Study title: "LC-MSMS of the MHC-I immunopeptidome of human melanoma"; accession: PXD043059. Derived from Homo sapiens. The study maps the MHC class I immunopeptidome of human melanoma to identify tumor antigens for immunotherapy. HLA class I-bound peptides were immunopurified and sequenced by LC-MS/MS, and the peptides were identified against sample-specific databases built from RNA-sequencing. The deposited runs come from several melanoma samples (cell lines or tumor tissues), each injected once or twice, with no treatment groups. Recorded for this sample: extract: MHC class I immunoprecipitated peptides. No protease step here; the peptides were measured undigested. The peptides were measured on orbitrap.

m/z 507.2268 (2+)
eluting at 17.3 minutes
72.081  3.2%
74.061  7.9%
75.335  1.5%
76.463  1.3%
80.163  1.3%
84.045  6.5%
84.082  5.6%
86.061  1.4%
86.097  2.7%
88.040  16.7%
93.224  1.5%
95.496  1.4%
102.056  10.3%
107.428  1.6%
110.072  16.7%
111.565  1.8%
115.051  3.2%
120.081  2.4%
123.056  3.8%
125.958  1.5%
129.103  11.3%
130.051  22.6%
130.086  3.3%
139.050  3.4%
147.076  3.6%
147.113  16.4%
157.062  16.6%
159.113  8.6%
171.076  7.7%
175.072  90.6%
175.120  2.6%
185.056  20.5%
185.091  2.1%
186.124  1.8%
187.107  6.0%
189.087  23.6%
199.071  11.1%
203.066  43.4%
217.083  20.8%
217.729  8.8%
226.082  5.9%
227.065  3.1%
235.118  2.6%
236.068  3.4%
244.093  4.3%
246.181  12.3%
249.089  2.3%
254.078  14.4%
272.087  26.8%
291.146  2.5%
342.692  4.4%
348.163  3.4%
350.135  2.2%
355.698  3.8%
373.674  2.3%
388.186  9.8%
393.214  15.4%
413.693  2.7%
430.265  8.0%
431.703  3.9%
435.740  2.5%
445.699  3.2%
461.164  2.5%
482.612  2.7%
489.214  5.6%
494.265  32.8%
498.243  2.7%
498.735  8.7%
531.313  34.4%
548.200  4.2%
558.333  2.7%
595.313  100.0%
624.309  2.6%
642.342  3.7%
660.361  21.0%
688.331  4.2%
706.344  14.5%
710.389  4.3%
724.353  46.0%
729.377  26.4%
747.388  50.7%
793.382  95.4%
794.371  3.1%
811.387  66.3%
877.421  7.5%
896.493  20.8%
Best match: DSSETTM(+15.99)VK
P(correct): 0.99
Mods: oxidation on M7
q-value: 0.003
Protein: SUMO-activating enzyme subunit 1 (SAE1, Q9UBE0)
Species: Homo sapiens
Stretches of unproven order: D1-S2
Interpreted peaks:
72.081  immonium V
74.061  immonium T
84.045  immonium E-H2O
84.082  immonium K-NH3
88.040  a1
102.056  immonium E
129.103  y1-H2O
130.086  y1-NH3
147.113  y1
175.072  a2
185.056  b2-H2O
189.087  internal-SE-CO
199.071  internal-SE-H2O
203.066  b2
217.083  internal-SE
246.181  y2
249.089  internal-TM(+15.99)
272.087  b3-H2O
393.214  y3
430.265  y4-CH4SO
494.265  y4
531.313  y5-CH4SO
595.313  y5
660.361  y6-CH4SO
706.344  y6-H2O
724.353  y6
747.388  y7-CH4SO
793.382  y7-H2O
811.387  y7